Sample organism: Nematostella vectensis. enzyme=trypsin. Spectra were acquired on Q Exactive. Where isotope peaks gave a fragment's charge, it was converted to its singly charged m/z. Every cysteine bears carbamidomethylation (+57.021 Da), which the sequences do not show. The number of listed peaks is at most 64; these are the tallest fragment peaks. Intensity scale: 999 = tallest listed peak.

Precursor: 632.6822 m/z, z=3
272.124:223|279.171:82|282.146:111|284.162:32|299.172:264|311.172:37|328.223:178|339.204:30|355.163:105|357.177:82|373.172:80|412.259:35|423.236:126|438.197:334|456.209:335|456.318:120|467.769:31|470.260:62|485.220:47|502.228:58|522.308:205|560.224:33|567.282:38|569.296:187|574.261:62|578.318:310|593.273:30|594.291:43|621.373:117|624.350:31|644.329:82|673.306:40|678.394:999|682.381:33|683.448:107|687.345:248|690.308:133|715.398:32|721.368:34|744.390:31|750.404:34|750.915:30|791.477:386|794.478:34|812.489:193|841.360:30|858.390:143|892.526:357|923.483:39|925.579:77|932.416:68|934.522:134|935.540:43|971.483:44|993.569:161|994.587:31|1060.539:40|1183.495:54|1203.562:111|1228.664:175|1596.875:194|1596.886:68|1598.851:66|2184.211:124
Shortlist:
#1 NALISDDEILENLKPVL, very high
Modifications: none
Chemical formula: C84H142N20O29
Error: -0.2 ppm
Share of listed intensity explained: 17%
Bond coverage: 8 of 16
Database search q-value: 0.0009
Taxon: Nematostella vectensis
Specificity: one end was not made by the enzyme
Ion assignments:
272.124:223 [?]|279.171:82 [?]|282.146:111 [b3-NH3+]|284.162:32 [?]|299.172:264 [b3+]|311.172:37 [?]|328.223:178 [y3+]|339.204:30 [?]|355.163:105 [?]|357.177:82 [?]|373.172:80 [?]|412.259:35 [b4+]|423.236:126 [?]|438.197:334 [?]|456.209:335 [?]|456.318:120 [y4+]|467.769:31 [?]|470.260:62 [?]|485.220:47 [?]|502.228:58 [?]|522.308:205 [?]|560.224:33 [?]|567.282:38 [?]|569.296:187 [?]|574.261:62 [?]|578.318:310 [?]|593.273:30 [?]|594.291:43 [?]|621.373:117 [?]|624.350:31 [?]|644.329:82 [?]|673.306:40 [?]|678.394:999 [?]|682.381:33 [?]|683.448:107 [y6+]|687.345:248 [?]|690.308:133 [?]|715.398:32 [?]|721.368:34 [?]|744.390:31 [?]|750.404:34 [?]|750.915:30 [?]|791.477:386 [?]|794.478:34 [y7-H2O+]|812.489:193 [y7+]|841.360:30 [b8-NH3+]|858.390:143 [b8+]|892.526:357 [?]|923.483:39 [?]|925.579:77 [y8+]|932.416:68 [?]|934.522:134 [?]|935.540:43 [?]|971.483:44 [b9+]|993.569:161 [?]|994.587:31 [?]|1060.539:40 [?]|1183.495:54 [?]|1203.562:111 [?]|1228.664:175 [?]|1596.875:194 [?]|1596.886:68 [?]|1598.851:66 [?]|2184.211:124 [?]